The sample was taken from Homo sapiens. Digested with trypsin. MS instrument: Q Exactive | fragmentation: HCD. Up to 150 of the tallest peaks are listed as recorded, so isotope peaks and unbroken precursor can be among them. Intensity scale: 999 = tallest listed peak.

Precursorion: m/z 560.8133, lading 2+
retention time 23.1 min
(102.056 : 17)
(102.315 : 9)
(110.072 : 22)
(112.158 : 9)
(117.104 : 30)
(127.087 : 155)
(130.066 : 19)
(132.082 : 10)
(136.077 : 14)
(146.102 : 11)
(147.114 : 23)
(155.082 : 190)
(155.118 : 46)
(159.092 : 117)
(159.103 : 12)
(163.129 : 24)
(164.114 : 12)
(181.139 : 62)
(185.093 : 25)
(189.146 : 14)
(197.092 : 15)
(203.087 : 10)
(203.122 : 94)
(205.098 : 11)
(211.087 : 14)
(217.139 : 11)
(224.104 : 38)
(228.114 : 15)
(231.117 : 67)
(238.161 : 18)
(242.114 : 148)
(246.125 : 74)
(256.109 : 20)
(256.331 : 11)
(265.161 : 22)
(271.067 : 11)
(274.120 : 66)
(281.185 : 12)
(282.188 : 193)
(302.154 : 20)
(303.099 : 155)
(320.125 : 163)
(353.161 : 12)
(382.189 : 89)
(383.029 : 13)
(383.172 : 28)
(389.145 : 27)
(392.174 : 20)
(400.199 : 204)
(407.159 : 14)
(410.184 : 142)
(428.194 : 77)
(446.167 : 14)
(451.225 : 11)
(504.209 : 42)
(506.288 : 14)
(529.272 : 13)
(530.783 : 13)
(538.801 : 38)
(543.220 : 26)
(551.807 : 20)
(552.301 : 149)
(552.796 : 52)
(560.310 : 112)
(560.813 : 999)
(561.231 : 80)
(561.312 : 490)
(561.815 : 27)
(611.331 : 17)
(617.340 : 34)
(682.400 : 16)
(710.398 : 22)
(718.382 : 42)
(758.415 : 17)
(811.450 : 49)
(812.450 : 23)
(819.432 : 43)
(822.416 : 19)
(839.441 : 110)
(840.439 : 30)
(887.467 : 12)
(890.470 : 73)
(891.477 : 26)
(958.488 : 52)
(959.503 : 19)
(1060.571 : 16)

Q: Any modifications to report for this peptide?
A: Yes, this peptide has a heavy SILAC label on R1 and a heavy SILAC label on R9.

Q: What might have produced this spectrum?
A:
#1 R[Label:13C(6)]AEFTVETR[Label:13C(6)] | 0.99

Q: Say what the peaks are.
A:
mz,ion
102.056,immonium E
163.129,y1-H2O+
164.114,y1-NH3+
181.139,y1+
217.139,b2-NH3+
265.161,y2-NH3+
282.188,y2+
551.807,precursor-H2O++
552.301,precursor-NH3++
560.813,precursor++
561.312,precursor++ isotope
561.815,precursor++ 2nd isotope
611.331,b5+
682.400,a6+
710.398,b6+
758.415,y6+
811.450,a7+
812.450,a7+ isotope
822.416,b7-NH3+
839.441,b7+
840.439,b7+ isotope
887.467,y7+
958.488,y8+

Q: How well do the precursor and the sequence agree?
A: The calculated m/z is 560.8110, so the error is +4.0 ppm.